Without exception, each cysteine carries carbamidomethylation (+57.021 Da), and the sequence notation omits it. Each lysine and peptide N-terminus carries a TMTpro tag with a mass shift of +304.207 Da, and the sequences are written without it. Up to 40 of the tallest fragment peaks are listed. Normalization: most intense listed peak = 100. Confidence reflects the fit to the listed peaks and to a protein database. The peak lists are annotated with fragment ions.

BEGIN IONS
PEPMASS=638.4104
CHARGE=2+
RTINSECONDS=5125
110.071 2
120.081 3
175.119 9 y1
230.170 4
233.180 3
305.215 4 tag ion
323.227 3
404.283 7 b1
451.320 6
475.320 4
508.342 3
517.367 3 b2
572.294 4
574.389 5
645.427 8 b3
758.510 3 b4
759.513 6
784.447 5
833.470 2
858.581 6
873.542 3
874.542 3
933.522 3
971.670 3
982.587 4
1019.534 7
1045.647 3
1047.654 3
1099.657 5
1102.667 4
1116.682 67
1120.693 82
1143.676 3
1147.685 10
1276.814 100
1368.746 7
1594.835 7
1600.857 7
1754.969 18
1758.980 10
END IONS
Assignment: VIQIVLMR [very likely]
Bonds covered: 5 of 7 | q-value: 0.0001

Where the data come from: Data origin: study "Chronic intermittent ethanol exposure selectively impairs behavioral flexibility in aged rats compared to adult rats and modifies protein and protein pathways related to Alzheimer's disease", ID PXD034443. The sample derives from Rattus norvegicus. The sample: material: hippocampus; time: aged (70 weeks old at start); tmt mix: ethanol gavage and water gavage rats; fraction: 3. Protease: trypsin. MS/MS acquired on Q Exactive HF.